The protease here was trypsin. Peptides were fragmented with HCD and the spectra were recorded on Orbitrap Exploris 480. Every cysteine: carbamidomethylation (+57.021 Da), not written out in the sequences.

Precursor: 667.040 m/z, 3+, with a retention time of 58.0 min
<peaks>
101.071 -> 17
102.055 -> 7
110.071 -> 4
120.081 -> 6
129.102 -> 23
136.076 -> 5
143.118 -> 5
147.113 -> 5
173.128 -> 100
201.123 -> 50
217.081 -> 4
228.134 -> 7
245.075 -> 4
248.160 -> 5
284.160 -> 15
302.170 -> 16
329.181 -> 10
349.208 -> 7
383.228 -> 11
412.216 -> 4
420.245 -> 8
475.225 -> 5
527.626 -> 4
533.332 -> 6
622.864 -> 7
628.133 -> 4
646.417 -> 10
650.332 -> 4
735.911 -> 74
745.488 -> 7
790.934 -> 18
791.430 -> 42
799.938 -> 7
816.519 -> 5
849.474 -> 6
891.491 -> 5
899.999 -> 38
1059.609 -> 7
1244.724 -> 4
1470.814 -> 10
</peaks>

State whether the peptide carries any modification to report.
No, none to report.

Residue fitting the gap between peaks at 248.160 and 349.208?
Observed difference: 101.048. Matching residue: threonine (T). Residue mass: 101.048.

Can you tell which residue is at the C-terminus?
Lysine (K).

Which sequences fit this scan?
{"TVTVQPEGKDQAVLLATTK": "near certain, 99%"}

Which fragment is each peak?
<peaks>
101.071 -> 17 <imm(Q)>
102.055 -> 7 <imm(E)>
110.071 -> 4 <?>
120.081 -> 6 <?>
129.102 -> 23 <y1-H2O>
136.076 -> 5 <?>
143.118 -> 5 <?>
147.113 -> 5 <y1>
173.128 -> 100 <a2>
201.123 -> 50 <b2>
217.081 -> 4 <?>
228.134 -> 7 <internal-VQ>
245.075 -> 4 <?>
248.160 -> 5 <y2>
284.160 -> 15 <b3-H2O>
302.170 -> 16 <b3>
329.181 -> 10 <internal-TVQ>
349.208 -> 7 <y3>
383.228 -> 11 <b4-H2O>
412.216 -> 4 <internal-PEGK>
420.245 -> 8 <y4>
475.225 -> 5 <?>
527.626 -> 4 <?>
533.332 -> 6 <y5>
622.864 -> 7 <y12++>
628.133 -> 4 <?>
646.417 -> 10 <y6>
650.332 -> 4 <?>
735.911 -> 74 <y14++>
745.488 -> 7 <y7>
790.934 -> 18 <y15-H2O++>
791.430 -> 42 <y15-NH3++>
799.938 -> 7 <y15++>
816.519 -> 5 <y8>
849.474 -> 6 <y16++>
891.491 -> 5 <y17-NH3++>
899.999 -> 38 <y17++>
1059.609 -> 7 <y10>
1244.724 -> 4 <y12>
1470.814 -> 10 <y14>
</peaks>

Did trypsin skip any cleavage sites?
1, namely after K9.

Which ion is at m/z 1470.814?
The peak at m/z 1470.814 is assigned to y14, which represents the last 14 residues (PEGKDQAVLLATTK), charge 1+.

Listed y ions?
y1, y2, y3, y4, y5, y6, y7, y8, y10, y12, y14, y15, y16 and y17.